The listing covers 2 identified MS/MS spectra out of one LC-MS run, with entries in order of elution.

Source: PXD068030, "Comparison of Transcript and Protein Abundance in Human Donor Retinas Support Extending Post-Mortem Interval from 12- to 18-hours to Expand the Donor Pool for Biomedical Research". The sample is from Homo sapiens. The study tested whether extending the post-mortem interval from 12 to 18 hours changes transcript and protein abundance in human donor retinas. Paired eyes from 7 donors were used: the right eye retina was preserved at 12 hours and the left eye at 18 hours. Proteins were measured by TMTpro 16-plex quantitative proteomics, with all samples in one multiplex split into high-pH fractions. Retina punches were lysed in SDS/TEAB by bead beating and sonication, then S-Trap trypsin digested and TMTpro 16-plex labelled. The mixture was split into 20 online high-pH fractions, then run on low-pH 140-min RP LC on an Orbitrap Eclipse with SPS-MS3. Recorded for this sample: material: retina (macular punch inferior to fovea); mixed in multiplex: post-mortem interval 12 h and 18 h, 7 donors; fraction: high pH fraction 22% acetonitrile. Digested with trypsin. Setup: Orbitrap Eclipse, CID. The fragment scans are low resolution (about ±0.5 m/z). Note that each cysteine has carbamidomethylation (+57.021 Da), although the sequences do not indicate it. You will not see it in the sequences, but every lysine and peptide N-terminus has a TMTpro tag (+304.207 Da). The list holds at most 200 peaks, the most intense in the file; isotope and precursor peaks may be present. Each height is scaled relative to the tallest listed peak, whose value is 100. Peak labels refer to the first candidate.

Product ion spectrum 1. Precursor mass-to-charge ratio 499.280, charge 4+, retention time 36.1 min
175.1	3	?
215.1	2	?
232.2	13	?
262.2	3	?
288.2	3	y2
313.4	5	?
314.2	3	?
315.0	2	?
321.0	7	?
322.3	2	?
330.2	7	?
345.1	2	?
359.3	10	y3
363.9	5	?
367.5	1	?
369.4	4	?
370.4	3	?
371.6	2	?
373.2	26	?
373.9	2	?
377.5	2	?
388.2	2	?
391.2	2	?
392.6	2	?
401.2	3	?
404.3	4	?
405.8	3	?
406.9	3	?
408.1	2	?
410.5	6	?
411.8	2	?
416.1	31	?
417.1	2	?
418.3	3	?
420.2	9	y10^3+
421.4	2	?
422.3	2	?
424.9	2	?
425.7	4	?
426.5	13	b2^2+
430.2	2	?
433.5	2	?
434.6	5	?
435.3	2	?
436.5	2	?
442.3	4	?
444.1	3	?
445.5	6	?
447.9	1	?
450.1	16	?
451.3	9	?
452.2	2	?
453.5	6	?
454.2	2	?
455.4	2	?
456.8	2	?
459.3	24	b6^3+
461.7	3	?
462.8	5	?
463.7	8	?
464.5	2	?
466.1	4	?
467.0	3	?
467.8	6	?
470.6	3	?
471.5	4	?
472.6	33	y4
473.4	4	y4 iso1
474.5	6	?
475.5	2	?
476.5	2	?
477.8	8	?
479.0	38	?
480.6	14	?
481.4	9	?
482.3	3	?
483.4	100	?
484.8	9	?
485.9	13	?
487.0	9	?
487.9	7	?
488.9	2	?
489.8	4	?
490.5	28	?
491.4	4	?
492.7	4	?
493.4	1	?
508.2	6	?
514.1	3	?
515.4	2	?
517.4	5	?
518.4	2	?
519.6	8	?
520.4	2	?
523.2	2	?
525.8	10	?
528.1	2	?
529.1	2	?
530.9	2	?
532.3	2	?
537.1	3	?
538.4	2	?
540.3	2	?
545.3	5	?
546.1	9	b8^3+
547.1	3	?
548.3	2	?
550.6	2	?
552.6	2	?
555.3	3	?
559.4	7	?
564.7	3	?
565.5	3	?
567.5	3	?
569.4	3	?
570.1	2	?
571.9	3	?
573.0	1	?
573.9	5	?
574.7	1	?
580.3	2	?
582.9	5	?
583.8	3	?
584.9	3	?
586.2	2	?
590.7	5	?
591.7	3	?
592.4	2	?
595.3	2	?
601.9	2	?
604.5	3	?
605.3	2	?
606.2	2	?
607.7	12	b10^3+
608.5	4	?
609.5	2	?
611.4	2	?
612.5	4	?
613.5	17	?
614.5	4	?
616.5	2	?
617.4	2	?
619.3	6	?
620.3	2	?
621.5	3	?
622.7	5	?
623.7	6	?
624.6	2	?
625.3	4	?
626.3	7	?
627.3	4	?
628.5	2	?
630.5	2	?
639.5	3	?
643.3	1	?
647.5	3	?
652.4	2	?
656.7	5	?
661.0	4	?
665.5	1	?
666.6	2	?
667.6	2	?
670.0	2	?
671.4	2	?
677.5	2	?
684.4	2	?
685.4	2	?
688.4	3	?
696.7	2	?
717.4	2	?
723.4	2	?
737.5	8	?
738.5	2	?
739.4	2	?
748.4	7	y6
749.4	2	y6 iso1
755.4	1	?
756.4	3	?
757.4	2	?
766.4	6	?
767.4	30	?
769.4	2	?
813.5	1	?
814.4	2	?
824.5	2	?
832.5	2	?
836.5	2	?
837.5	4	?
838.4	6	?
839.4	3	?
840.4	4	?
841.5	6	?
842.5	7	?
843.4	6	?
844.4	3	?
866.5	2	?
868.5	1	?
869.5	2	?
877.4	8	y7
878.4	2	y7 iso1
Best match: KNHEEEM[+15.9949]LALR (confidence 90%)
Explained intensity: 13%; Cleavages seen: 9 of 10

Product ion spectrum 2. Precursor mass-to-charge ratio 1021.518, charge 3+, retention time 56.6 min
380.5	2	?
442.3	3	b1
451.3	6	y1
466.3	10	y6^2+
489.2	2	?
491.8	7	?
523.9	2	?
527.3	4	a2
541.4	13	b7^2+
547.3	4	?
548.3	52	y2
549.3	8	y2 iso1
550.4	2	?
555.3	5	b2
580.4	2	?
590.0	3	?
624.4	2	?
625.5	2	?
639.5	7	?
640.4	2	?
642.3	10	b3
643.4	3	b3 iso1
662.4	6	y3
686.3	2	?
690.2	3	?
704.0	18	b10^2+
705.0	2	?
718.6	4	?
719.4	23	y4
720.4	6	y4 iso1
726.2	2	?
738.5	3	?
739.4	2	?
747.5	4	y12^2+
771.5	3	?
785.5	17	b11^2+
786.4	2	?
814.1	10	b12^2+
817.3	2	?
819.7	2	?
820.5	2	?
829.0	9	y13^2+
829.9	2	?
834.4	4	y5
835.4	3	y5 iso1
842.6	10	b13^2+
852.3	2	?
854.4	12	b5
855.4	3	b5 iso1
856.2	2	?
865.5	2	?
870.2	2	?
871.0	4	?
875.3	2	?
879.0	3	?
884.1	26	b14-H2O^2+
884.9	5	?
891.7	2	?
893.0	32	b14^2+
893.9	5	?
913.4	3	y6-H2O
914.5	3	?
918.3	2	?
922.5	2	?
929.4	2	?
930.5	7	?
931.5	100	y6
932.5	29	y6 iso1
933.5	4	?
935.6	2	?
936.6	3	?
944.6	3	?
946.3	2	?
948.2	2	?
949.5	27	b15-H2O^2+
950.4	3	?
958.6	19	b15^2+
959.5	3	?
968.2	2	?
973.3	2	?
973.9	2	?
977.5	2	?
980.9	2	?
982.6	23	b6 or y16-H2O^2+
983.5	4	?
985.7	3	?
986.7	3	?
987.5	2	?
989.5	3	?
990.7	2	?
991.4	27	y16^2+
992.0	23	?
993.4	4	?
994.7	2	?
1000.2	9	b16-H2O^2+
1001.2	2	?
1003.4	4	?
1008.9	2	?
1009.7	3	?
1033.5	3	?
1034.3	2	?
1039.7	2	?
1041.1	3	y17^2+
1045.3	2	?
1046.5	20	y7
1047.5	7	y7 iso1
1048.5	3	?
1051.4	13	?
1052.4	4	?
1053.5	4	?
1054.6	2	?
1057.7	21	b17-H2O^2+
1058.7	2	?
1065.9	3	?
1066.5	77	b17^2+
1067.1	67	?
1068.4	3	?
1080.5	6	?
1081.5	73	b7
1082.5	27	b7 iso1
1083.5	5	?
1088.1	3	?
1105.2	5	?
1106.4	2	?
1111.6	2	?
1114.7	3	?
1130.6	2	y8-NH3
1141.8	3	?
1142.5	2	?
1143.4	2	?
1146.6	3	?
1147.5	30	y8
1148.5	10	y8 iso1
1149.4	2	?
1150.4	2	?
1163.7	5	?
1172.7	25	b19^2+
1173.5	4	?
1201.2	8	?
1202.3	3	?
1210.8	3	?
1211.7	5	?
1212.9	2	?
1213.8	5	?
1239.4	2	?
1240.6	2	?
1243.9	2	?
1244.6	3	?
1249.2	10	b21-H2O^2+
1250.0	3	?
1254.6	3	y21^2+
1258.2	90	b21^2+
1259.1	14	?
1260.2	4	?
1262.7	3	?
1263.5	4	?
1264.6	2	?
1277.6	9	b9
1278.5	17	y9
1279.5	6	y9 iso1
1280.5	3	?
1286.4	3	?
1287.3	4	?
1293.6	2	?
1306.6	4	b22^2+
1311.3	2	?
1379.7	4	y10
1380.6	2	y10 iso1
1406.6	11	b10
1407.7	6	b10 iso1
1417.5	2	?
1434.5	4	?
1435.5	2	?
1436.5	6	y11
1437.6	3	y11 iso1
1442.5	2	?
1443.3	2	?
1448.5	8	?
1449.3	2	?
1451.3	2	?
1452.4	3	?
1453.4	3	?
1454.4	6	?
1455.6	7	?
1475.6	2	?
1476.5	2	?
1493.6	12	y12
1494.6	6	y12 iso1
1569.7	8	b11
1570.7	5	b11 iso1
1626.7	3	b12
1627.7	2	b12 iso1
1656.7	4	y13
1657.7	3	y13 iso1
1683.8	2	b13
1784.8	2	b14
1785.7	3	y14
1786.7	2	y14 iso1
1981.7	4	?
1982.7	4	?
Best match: HISPDQVPVEYGGTMTDPDGNPK (confidence 99%)
Explained intensity: 69%; Cleavages seen: 20 of 22